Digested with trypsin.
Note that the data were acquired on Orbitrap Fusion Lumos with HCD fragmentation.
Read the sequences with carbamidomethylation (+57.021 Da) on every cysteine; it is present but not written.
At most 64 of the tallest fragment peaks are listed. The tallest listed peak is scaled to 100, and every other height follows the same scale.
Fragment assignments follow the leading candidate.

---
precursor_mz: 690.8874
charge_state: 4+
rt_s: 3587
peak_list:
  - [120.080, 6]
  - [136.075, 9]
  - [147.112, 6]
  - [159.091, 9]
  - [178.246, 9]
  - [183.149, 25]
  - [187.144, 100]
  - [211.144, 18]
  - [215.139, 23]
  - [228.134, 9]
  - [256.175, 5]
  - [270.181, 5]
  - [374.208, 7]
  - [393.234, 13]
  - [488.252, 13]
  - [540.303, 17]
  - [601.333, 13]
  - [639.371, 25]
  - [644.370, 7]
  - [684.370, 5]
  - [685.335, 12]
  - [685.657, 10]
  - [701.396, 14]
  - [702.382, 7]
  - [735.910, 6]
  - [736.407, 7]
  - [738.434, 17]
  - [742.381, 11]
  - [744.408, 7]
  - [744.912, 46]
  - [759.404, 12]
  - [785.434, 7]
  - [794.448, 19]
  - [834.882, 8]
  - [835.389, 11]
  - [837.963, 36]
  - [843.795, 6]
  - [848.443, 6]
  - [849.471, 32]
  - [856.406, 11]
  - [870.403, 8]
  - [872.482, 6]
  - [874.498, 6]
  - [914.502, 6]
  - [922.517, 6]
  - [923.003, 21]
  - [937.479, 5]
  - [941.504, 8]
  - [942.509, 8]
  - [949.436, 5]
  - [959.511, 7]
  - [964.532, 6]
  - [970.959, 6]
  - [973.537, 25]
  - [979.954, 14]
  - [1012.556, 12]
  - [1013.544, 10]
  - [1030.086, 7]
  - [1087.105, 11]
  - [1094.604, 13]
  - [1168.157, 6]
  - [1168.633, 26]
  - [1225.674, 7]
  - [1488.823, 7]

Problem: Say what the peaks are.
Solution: 256.175 y2; 393.234 y3; 540.303 y4; 639.371 y5; 738.434 y6; 1094.604 y9; 644.370 y11++; 701.396 y12++; 1488.823 y13; 744.912 y13++; 794.448 y14++; 837.963 y15++; 1030.086 y19++; 1087.105 y20++; 1168.633 y21++; 849.471 y23+++; 215.139 b2; 702.382 b6; 973.537 b9; 735.910 y13-H2O++; 785.434 y14-H2O++; 914.502 y17-NH3++; 964.532 y18-H2O++; 684.370 b6-H2O; 187.144 a2; 183.149 internal-IP-CO; 211.144 internal-IP; 228.134 internal-NL; 374.208 internal-PLY; 488.252 internal-PLYN; 601.333 internal-PLYNL; 120.080 F immonium; 136.075 Y immonium; 736.407 y13-H2O++ 13C

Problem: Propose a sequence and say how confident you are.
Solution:
1. TIPLYNLTGLSVSNGK[+8.0142]DQLVVFHTK[+8.0142] (prob. 99%)

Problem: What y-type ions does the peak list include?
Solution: y2, y3, y4, y5, y6, y9, y11, y12, y13, y14, y15, y19, y20, y21 and y23.

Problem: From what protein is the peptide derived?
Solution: Unconventional myosin-Id (MYO1D, O94832), residues 898 to 922.